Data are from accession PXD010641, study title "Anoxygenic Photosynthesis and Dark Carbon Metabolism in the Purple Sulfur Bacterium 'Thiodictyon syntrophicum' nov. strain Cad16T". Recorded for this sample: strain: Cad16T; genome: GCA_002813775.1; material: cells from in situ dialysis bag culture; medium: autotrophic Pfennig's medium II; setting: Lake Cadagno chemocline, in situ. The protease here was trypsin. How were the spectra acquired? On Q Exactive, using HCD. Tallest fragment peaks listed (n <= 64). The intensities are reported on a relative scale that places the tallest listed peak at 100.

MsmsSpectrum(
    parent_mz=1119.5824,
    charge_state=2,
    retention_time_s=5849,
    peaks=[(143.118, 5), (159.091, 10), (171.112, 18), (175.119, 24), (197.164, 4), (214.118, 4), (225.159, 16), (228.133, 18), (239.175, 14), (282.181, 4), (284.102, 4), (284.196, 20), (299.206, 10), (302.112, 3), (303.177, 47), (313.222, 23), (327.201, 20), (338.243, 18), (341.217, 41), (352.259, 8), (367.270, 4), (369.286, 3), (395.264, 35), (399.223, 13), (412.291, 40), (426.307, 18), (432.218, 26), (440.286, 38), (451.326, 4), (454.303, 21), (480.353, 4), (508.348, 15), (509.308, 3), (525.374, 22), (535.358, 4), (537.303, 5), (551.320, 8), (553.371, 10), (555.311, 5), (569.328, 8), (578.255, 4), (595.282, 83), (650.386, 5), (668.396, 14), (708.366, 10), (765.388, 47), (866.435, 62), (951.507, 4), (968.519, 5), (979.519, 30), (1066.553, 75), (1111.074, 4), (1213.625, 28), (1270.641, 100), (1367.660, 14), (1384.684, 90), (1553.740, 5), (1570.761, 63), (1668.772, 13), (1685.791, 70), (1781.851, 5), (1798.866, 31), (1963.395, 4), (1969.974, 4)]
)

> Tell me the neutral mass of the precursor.
The calculation (m/z − 1.00728) × 2 returns 2237.150 Da.

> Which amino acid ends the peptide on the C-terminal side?
That is arginine (R).

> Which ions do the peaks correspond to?
175.119 y1, 303.177 y2, 432.218 y3, 595.282 y4, 708.366 y5, 765.388 y6, 866.435 y7, 979.519 y8, 1066.553 y9, 1213.625 y10, 1270.641 y11, 1384.684 y12, 1570.761 y13, 1685.791 y14, 1798.866 y15, 327.201 b4, 440.286 b5, 553.371 b6, 668.396 b7, 968.519 b9, 578.255 y4-NH3, 1367.660 y12-NH3, 1553.740 y13-NH3, 1668.772 y14-NH3, 1781.851 y15-NH3, 535.358 b6-H2O, 650.386 b7-H2O, 299.206 a4, 412.291 a5, 525.374 a6, 1111.074 precursor-NH3^2, 143.118 GL-CO internal, 171.112 GL internal, 228.133 GLG internal, 284.196 LGL internal, 302.112 DW internal, 341.217 GLGL internal, 399.223 GLLD internal, 159.091 W immonium

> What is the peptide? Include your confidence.
VGLGLLDWNGFSLTGIYEQR 0.99

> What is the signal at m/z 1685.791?
m/z 1685.791 is labelled y14, which refers to the last 14 residues (DWNGFSLTGIYEQR), charge 1+.